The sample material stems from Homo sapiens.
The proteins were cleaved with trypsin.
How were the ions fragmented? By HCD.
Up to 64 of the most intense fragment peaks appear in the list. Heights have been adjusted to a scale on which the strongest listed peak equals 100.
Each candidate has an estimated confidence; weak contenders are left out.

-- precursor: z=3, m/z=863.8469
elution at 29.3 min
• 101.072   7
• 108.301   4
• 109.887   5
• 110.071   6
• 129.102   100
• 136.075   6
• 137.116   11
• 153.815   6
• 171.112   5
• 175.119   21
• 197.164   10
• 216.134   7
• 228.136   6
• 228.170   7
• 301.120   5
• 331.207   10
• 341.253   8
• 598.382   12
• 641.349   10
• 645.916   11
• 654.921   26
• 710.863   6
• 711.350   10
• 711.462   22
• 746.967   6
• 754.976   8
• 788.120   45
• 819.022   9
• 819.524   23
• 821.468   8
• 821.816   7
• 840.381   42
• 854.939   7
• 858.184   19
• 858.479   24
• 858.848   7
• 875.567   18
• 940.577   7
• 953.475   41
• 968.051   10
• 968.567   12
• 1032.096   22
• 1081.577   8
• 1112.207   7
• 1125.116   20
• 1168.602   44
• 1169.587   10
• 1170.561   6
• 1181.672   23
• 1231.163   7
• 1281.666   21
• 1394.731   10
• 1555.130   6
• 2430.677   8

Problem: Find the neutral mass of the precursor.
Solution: Take the m/z, subtract 1.00728, multiply what remains by 3, and you get 2588.519 Da.

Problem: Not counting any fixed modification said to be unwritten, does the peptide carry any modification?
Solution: No reportable modification.

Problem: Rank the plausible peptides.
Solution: {"KVLGEKGKNIKIISKIENHEGVR": "confident"}

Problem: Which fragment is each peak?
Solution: immonium H at 110.071, int(LG) at 171.112, y1 at 175.119, int(SK) at 216.134, b2 at 228.170, y3 at 331.207, b3 at 341.253, b11^2 at 598.382, y11^2 at 641.349, b12-18^2 at 645.916, b12^2 at 654.921, y6 at 711.350, b13^2 at 711.462, b14^2 at 754.976, y21^3 at 788.120, b15^2 at 819.022, y7 at 840.381, b16^2 at 875.567, y8 at 953.475, y17^2 at 968.051, y18^2 at 1032.096, y9 at 1081.577, y10 at 1168.602, y21^2 at 1181.672, y11 at 1281.666